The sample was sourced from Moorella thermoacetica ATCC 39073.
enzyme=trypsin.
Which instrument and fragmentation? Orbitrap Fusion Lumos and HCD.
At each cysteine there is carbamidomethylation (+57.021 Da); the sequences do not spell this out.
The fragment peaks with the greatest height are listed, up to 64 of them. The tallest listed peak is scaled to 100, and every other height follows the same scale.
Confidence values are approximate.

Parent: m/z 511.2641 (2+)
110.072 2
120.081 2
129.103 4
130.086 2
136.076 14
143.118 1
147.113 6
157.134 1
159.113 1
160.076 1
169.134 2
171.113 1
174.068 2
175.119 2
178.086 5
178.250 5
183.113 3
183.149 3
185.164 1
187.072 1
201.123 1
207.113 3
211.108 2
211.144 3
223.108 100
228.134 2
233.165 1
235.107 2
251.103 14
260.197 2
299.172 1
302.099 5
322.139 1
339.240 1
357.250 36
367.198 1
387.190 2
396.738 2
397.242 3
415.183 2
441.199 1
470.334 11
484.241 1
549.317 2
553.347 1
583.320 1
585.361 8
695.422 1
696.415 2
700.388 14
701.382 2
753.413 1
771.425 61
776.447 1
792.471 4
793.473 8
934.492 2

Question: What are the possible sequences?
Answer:
1. SYADDLPLK (prob. 0.99)

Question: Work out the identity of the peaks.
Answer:
  223.108 a(2)+
  771.425 y(7)+
  357.250 y(3)+
  136.076 Y immonium
  251.103 b(2)+
  700.388 y(6)+
  470.334 y(4)+
  585.361 y(5)+
  147.113 y(1)+
  302.099 int ADD
  129.103 y(1)-H2O+
  211.144 int LP
  183.149 int LP-CO
  207.113 int YA-CO
  260.197 y(2)+
  415.183 int ADDL
  934.492 y(8)+
  130.086 y(1)-NH3+
  235.107 int YA
  322.139 b(3)+
  339.240 y(3)-H2O+
  753.413 y(7)-H2O+
  187.072 int AD
  441.199 int DDLP

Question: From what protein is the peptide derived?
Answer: 5-methylthioadenosine/S-adenosylhomocysteine deaminase (mtaD, Q2RJW1), residues 75 to 83; the same sequence is also encoded elsewhere (other genes: 2).